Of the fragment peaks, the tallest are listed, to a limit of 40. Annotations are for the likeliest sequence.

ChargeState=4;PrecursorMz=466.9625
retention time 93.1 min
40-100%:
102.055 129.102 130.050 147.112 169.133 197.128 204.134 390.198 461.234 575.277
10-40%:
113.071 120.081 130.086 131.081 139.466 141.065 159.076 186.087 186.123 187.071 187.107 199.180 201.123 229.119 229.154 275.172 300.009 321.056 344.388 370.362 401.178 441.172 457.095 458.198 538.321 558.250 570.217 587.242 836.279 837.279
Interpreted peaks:
  129.102 y1-H2O
  130.086 y1-NH3
  131.081 a2
  141.065 b2-H2O
  147.112 y1
  159.076 b2
  169.133 int. PV-CO
  186.087 int. QG
  186.123 y2-H2O
  187.071 int. AD
  187.107 y2-NH3
  197.128 int. PV
  201.123 int. LD-CO
  204.134 y2
  229.119 int. LD
  275.172 y3
  390.198 y4
  401.178 b4
  441.172 b5-NH3
  458.198 b5
  461.234 y5
  538.321 int. PVILD
  558.250 y6-NH3
  575.277 y6
  836.279 b8
First choice: ASNQGEPVILDINADAGK with an iron(III) ion in place of three protons (+52.911 Da) (unlocalised) (0.90)
Neutral mass: 1863.821 Da

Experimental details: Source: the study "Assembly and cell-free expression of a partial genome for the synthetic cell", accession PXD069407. Conditions of this sample: material: cell-free expression reaction (PURE system); time: 16 h at 37 °C; extract: tryptic digest. The sample was digested using trypsin. Spectra from Q Exactive.